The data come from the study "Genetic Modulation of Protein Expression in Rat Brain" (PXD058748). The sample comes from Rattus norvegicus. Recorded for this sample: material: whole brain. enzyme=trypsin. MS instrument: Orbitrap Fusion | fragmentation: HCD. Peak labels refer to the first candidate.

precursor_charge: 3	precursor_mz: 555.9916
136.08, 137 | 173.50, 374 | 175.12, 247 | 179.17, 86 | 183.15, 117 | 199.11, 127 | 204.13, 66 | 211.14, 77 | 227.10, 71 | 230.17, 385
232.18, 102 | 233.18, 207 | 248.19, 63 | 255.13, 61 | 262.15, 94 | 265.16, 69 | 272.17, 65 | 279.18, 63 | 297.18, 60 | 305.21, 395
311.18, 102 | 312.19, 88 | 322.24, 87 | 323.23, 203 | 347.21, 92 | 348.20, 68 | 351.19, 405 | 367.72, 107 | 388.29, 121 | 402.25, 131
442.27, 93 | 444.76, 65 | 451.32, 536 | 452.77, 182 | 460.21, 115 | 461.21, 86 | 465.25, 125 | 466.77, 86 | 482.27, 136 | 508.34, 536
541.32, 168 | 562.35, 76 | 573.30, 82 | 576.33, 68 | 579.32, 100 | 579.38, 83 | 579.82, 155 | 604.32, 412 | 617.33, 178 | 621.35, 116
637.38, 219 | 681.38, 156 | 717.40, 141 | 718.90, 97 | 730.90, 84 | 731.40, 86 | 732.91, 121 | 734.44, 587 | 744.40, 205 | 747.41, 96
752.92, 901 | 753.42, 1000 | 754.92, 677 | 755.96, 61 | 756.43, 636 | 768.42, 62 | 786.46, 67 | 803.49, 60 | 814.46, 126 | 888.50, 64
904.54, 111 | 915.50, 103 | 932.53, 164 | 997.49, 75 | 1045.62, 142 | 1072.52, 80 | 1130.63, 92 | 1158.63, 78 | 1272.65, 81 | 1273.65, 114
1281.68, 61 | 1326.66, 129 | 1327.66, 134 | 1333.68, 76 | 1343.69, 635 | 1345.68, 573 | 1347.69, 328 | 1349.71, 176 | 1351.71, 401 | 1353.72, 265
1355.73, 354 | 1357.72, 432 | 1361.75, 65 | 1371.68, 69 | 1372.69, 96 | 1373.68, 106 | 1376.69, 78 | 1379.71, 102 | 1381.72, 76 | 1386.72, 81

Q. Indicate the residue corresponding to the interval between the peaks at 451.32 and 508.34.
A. Gap 57.02: glycine (G), residue mass 57.02.

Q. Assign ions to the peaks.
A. 734.44 y4 | 451.32 y1 | 508.34 y2 | 604.32 b2-NH3 | 351.19 b3-NH3++ | 305.21 intact tag | 637.38 y3 | 932.53 b5 | 579.82 b7++ | 1045.62 y7 | 814.46 b4-NH3 | 465.25 b1 | 621.35 b2 | 904.54 a5 | 367.72 y4++ | 915.50 b5-NH3 | 311.18 b2++ | 1130.63 a7 | 312.19 internal PLT | 466.77 b5++ | 1158.63 b7

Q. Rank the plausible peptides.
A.
  [TMTpro]-C[Carbamidomethyl]RPLTPEGK[TMTpro] (0.99)

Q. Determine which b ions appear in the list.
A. b1, b2, b5 and b7.